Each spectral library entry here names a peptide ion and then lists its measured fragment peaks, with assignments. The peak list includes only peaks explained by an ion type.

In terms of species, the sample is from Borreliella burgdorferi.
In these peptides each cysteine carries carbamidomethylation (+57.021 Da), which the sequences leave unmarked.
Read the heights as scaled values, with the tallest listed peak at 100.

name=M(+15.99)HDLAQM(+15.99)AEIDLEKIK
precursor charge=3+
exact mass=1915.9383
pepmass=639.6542
Mass & intensity & Annotation \\
1058.609 & 13 & y9 \\
987.573 & 23 & y8 \\
858.532 & 30 & y7 \\
745.446 & 26 & y6 \\
712.310 & 32 & b6 \\
630.420 & 14 & y5 \\
584.251 & 21 & b5 \\
513.213 & 14 & b4 \\
430.176 & 24 & b7^2+ \\
260.197 & 50 & y2 \\
147.113 & 60 & y1 \\
130.086 & 37 & y1-NH3 \\
129.102 & 100 & y1-H2O \\
110.071 & 14 & imm H \\
Assignment confidence: 99%

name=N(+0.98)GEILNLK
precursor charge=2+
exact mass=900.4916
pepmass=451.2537
Mass & intensity & Annotation \\
786.474 & 28 & y7 \\
729.452 & 22 & y6 \\
711.442 & 12 & y6-H2O \\
600.410 & 71 & y5 \\
487.325 & 100 & y4 \\
470.299 & 7 & y4-NH3 \\
415.183 & 6 & b4 \\
374.241 & 55 & y3 \\
357.214 & 18 & y3-NH3 \\
341.219 & 31 & int(ILN) \\
302.099 & 47 & b3 \\
284.088 & 9 & b3-H2O \\
274.104 & 12 & a3 \\
260.197 & 33 & y2 \\
228.135 & 29 & int(LN) \\
227.176 & 6 & int(IL) \\
200.140 & 12 & int(LN-CO) \\
187.072 & 12 & int(GE) \\
173.056 & 47 & b2 \\
159.077 & 10 & int(GE-CO) \\
147.113 & 32 & y1 \\
145.061 & 41 & a2 \\
130.087 & 13 & y1-NH3 \\
129.103 & 23 & y1-H2O \\
102.055 & 43 & imm E \\
86.097 & 73 & imm L/I \\
84.081 & 13 & imm K-NH3 \\
84.045 & 10 & imm E-H2O \\
Assignment confidence: 99%